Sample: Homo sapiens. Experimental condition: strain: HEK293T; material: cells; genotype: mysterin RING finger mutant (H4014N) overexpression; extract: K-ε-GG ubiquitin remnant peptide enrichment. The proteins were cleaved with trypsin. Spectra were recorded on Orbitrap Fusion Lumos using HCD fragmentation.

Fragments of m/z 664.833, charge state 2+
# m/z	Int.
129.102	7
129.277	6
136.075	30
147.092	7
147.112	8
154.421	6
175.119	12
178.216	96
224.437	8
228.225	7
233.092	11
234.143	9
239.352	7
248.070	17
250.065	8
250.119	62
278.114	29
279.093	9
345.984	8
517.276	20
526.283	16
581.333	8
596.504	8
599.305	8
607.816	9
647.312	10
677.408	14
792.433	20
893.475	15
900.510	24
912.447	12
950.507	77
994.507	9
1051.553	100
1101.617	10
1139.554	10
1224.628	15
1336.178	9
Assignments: y1 at 175.119 | y4 at 677.408 | y5 at 792.433 | y6 at 893.475 | y7 at 950.507 | y8 at 1051.553 | y8(2+) at 526.283 | y9(2+) at 607.816 | b2 at 278.114 | y8-H2O(2+) at 517.276 | y9-NH3(2+) at 599.305 | a2 at 250.119 | Imm-Y at 136.075
Likeliest peptide: NYTGTDK[GG]FLR
Confidence: 0.99
PTMs: a diglycine remnant of ubiquitin on K7 | Calculated monoisotopic mass: 1327.6521 Da | Matched intensity: 56% | Bonds covered: 7 of 9 | Source protein: Serine/threonine-protein phosphatase 4 regulatory subunit 2 (PPP4R2, Q9NY27) | Residues: 114-123